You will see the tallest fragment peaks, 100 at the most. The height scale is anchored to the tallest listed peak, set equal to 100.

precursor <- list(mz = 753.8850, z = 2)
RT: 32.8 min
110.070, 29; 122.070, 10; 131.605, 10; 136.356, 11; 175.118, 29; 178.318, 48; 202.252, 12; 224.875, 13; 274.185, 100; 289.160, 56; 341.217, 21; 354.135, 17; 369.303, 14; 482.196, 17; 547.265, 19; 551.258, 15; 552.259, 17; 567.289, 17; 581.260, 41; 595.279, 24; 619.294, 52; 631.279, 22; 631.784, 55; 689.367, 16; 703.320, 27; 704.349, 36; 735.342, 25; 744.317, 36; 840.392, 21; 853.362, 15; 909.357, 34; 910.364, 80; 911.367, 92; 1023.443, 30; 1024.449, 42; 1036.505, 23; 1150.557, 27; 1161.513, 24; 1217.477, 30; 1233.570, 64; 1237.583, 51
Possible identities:
- GLVSGGPVHQDADVR [0.99]
Modifications: none; Formula: C63H103N21O22; Monoisotopic mass: 1505.7587 Da; Mass error: -2.1 ppm; Cleavages seen: 8 of 14; Protein match: BY PROTMAP: gi|472584950|gb|EMS22525.1| peroxisomal membrane protein [Rhodosporidium toruloides NP11] gi|647400914|emb|CDR46769.1| RHTO0S13e01420g1_1 [Rhodosporidium toruloides] (FGENESH: predicted gene_16.115, A0A0K3CQF3); Stretches of unproven order: G1-V3, P7-V8, Q10-D13
Assignments: 175.118 -> y1 +R; 274.185 -> y2 +V; 703.320 -> y6; 840.392 -> y7 +H; 1036.505 -> y9 +PV; 547.265 -> y10++ +G; 1150.557 -> y11 +G; 1237.583 -> y12 +S; 619.294 -> y12++; 1233.570 -> b13; 551.258 -> b12-NH3++; 110.070 -> Imm-H

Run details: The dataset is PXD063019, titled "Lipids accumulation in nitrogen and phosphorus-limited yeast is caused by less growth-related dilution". The study's record names Yarrowia lipolytica and Rhodotorula toruloides. Sample conditions: strain: IFO0880; material: cells; method: label-free data-dependent acquisition, Orbitrap Fusion Lumos. The enzyme used for digestion was trypsin. Fragmentation technique: HCD.